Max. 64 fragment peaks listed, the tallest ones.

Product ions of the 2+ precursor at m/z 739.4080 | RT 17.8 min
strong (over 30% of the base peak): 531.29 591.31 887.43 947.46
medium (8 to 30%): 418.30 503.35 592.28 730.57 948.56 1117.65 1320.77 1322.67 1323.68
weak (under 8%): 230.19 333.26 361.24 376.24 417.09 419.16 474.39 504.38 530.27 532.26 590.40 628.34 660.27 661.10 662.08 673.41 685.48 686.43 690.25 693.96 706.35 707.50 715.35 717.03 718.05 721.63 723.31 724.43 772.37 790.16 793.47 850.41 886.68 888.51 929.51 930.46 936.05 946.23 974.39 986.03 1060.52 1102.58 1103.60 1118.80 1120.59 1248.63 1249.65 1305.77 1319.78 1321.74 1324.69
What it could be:
1. (+229.16)-MGLPGSDSQK(+229.16), near certain
Formula: C57[13C]8H110N14[15N]2O20S
Monoisotopic mass: 1476.8012 Da
Precursor error: +0.2 ppm
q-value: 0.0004
Protein: NHS-like protein 3 (NHSL3, Q9P206)
Location: 1023-1032
Precursor neutral mass: 1476.801 Da
Order not shown by the fragments: none
Peak identities: 333.26 (a1), 361.24 (b1), 376.24 (y1), 418.30 (b2), 419.16 (b2 13C), 474.39 (y7++), 503.35 (a3), 504.38 (y2), 531.29 (b3), 532.26 (b3 13C), 591.31 (y3), 592.28 (y3 13C), 628.34 (b4), 706.35 (y4), 730.57 (prec-H2O++), 772.37 (b6), 793.47 (y5), 850.41 (y6), 887.43 (b7), 888.51 (b7 13C), 929.51 (y7-H2O), 947.46 (y7), 948.56 (y7 13C), 1060.52 (y8), 1102.58 (b9), 1103.60 (b9 13C), 1117.65 (y9), 1118.80 (y9 13C)

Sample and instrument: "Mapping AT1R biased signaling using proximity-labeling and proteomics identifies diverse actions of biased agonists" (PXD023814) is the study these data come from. Sampled organism(s): Homo sapiens. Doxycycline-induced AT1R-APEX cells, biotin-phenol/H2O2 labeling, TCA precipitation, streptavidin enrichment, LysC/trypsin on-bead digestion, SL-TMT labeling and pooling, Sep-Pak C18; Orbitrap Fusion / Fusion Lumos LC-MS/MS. Experimental condition: material: cells (streptavidin-enriched proximity-labeled proteins); genotype: doxycycline-inducible AT1R-APEX overexpression; extract: biotin-streptavidin enrichment; method: TMT multiplexed labeling, Orbitrap. Digestion protease: trypsin. The fragments were produced by CID. Fragment tolerance: 0.5 m/z.